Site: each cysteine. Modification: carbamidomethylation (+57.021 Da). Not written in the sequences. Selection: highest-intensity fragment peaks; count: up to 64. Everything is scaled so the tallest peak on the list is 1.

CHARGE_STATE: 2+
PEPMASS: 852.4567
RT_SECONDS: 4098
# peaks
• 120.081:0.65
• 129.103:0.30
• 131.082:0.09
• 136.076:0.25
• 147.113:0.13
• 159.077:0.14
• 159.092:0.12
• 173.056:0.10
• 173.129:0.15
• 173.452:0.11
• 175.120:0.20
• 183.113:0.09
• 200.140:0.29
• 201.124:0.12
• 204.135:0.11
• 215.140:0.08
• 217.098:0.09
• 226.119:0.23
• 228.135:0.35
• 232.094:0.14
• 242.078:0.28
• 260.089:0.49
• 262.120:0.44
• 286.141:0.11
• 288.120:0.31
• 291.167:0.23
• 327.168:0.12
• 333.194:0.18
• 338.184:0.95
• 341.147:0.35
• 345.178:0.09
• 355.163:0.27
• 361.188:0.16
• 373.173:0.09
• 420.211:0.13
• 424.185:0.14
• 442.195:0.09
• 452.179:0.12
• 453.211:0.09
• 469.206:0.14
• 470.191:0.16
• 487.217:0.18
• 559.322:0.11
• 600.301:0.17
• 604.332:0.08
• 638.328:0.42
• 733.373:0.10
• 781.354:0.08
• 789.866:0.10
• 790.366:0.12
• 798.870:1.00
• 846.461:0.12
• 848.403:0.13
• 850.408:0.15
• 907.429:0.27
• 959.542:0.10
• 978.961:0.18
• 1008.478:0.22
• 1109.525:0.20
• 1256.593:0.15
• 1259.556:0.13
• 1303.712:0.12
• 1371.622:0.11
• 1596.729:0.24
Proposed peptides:
#1 SAEITDKLIEAIESGK | probable, 90%
Modifications: none
Calculated monoisotopic mass: 1702.8989 Da
Bonds covered: 11 of 15
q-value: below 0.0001
Residues the ladder does not order: S1-A2, T5-K7, A11-I12
Matched peaks: y1-H2O = 129.103, a2 = 131.082, y1 = 147.113, b2 = 159.077, y2 = 204.135, b3 = 288.120, y3 = 291.167, y4 = 420.211, y6 = 604.332, y7 = 733.373, y8 = 846.461, y9 = 959.542, y12 = 1303.712

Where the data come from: Sample conditions: organism: mouse cecal microbiota; treatment: 100% U-13C glucose labelling; medium: deoxygenated M9 medium with 0.3 g/L sodium thioglycolate; setting: anaerobic incubation. Digestion of the proteins employed trypsin. Acquired on Orbitrap Fusion Lumos with HCD.